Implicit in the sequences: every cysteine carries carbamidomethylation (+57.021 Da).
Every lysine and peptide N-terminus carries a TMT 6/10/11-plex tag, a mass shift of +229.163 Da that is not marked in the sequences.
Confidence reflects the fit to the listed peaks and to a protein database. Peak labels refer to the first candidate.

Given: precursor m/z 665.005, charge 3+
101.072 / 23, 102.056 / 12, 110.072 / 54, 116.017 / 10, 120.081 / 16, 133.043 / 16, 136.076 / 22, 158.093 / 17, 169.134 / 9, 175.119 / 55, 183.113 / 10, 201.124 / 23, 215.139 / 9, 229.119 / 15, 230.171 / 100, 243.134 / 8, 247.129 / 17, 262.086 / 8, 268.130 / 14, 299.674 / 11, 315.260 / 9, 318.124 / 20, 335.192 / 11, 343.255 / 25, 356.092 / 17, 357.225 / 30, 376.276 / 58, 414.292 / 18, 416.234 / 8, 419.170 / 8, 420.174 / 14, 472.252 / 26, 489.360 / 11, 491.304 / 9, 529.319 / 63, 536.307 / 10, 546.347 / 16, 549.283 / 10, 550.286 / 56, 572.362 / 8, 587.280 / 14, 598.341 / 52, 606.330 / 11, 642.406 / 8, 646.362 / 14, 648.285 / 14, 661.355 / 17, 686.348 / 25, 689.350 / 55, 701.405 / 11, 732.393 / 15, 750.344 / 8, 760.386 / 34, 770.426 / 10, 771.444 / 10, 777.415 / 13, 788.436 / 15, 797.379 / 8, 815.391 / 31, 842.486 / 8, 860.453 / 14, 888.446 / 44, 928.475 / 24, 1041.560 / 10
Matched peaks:
175.12	y1
750.34	y6
343.26	b1
414.29	b2
529.32	b3
689.35	b4
760.39	b5
888.45	b6
158.09	y1-NH3
357.23	y3-CH4SO
472.25	y4-CH4SO
587.28	y5-CH4SO
686.35	y6-CH4SO
815.39	y7-CH4SO
928.48	y8-CH4SO
1041.56	y9-CH4SO
315.26	a1
661.36	a4
732.39	a5
860.45	a6
101.07	Imm-Q
102.06	Imm-E
133.04	Imm-C(cam)
230.17	cleaved tag
ID: LADCAQLLEVDDM[Oxidation]VR 99%
Mods: oxidation on M13
Monoisotopic mass: 1991.9859 Da
Backbone bonds with an ion: 8 of 14
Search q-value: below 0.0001
Neutral mass: 1991.993 Da

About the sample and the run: The material is from Mus musculus. Sample details: material: skeletal muscle. The protein sample was treated with trypsin for digestion. Acquisition was done on Q Exactive HF.